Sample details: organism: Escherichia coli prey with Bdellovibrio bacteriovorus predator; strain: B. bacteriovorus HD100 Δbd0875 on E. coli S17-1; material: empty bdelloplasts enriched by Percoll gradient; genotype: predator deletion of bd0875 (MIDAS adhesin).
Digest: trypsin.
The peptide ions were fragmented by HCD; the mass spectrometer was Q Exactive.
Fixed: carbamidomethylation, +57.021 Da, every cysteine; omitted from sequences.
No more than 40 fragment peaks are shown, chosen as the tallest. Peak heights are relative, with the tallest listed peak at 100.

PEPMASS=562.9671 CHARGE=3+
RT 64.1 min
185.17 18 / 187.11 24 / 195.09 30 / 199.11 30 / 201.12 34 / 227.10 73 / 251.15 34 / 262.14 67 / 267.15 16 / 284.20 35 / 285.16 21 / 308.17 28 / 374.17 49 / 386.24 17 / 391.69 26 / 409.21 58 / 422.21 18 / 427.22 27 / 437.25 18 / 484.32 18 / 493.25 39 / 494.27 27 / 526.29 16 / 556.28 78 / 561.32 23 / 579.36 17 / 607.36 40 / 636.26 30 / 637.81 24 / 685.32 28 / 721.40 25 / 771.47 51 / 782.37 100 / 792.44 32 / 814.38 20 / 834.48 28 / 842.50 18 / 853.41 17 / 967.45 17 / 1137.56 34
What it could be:
- LSVLHGINAPEFFDK (almost certain)
Mods: none
Calculated mass: 1685.8777 Da
Precursor error: +1.0 ppm
Share of listed intensity explained: 71%
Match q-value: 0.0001
Precursor neutral mass: 1685.879 Da
Order taken from the database: L1-S2, V3-L4, D14-K15
Identified fragments: y_6 (782.37) | y_4 (556.28) | PE internal (227.10) | y_2 (262.14) | y_3 (409.21) | PEF internal (374.17) | b_6 (607.36) | b_2 (201.12) | y_10 (1137.56) | LH internal (251.15) | HG internal (195.09) | PE-CO internal (199.11) | PEFFD internal (636.26) | b_8 (834.48) | LHG internal (308.17) | y_5 (685.32) | y_6++ (391.69) | y_11++ (637.81) | SV internal (187.11) | GIN internal (285.16) | HGIN internal (422.21) | SVLH internal (437.25) | y_8 (967.45) | a_6 (579.36) | y_7 (853.41)
Looks chimeric with: GLLAPITDVVK (2+), giving b_3 (284.20) | y_5 (561.32) | y_7 (771.47) | y_8 (842.50)